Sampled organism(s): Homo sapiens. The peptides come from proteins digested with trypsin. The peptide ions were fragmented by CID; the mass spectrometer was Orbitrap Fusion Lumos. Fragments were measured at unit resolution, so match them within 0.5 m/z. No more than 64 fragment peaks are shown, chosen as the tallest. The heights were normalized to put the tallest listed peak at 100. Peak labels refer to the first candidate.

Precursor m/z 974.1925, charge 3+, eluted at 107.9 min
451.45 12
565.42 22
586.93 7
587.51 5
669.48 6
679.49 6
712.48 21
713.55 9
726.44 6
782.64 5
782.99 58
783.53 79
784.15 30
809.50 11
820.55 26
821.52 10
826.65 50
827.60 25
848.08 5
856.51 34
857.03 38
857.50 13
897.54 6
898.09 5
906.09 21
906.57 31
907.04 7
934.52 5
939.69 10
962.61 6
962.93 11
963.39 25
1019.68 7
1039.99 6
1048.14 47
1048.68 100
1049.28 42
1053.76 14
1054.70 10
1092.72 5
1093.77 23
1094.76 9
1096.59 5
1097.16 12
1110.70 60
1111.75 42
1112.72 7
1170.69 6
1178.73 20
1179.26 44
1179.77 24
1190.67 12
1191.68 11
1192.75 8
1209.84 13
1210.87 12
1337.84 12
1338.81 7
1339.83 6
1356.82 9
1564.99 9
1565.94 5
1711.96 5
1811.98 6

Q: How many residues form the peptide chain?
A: The peptide is 21 residues long.

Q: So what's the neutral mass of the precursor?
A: Subtract 1.00728 from the m/z and multiply the result by 3: 2919.556 Da.

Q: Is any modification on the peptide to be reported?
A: Yep: a TMTpro tag on the N-terminus and a TMTpro tag on K21.

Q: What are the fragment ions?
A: y1+ +K[TMTpro] (451.45), y2+ +N (565.42), y3+ +F (712.48), y4+ +N (826.65), y5+ +L (939.69), y6+ +N (1053.76), y7+ +G (1110.70), y8+ +V (1209.84), y9+ +F (1356.82), b5+ (820.55), b9+ (1190.67), b10+ +F (1337.84), b10++ (669.48), b12+ +NL (1564.99), b12++ (782.99), b13+ +F (1711.96), b13++ (856.51), b14++ +V (906.09), b15++ +G (934.52), b17++ +NL (1048.14), b19++ +NF (1178.73), y4-NH3+ (809.50), y7-H2O+ (1092.72), y7-NH3+ (1093.77), y3+ isotope (713.55), b5+ isotope (821.52), y4+ isotope (827.60), y6+ isotope (1054.70), y7-NH3+ isotope (1094.76), y7+ isotope (1111.75), b9+ isotope (1191.68), y8+ isotope (1210.87), b12+ isotope (1565.94)

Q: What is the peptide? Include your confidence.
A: [TMTpro]-VEGTEPTTAFNLFVGNLNFNK[TMTpro]
Chance of being right: 0.99

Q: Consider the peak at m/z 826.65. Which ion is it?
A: m/z 826.65 is labelled y4+, which refers to the last 4 residues (NFNK), charge 1+.

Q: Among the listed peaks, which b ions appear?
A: b5, b9, b10, b12, b13, b14, b15, b17 and b19.